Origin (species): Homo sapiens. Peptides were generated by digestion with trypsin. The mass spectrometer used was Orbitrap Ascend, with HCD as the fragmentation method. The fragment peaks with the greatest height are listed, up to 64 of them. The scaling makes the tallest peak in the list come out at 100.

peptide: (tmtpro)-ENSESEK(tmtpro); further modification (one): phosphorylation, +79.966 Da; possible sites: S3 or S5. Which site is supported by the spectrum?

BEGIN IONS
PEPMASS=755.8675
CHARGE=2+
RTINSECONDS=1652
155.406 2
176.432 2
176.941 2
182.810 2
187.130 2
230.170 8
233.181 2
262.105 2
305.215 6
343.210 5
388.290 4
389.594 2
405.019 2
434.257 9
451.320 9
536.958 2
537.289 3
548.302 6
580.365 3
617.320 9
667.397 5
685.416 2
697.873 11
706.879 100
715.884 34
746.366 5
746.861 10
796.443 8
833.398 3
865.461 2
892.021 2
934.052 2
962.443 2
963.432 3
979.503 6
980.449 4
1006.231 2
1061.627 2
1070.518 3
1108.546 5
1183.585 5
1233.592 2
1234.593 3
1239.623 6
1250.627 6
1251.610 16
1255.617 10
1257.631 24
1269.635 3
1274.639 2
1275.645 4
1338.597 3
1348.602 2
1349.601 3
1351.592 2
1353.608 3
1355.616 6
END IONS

y3 at 667.397 and y4 at 796.443 will fit S3 but will not fit S5. Answer: S3 ((tmtpro)-ENS(ph)ESEK(tmtpro)).

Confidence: very strong
Ions assigned:
| m/z | ion |
|---|---|
| 451.320 | y1 |
| 580.365 | y2 |
| 667.397 | y3 |
| 796.443 | y4 |
| 963.432 | y5 |
| 434.257 | b1 |
| 548.302 | b2 |
| 865.461 | y5-H3PO4 |
| 979.503 | y6-H3PO4 |
| 617.320 | b3-H3PO4 |
| 746.366 | b4-H3PO4 |
| 833.398 | b5-H3PO4 |
| 962.443 | b6-H3PO4 |
| 706.879 | prec-H3PO4++ |
| 746.861 | prec-H2O++ |
| 305.215 | whole tag |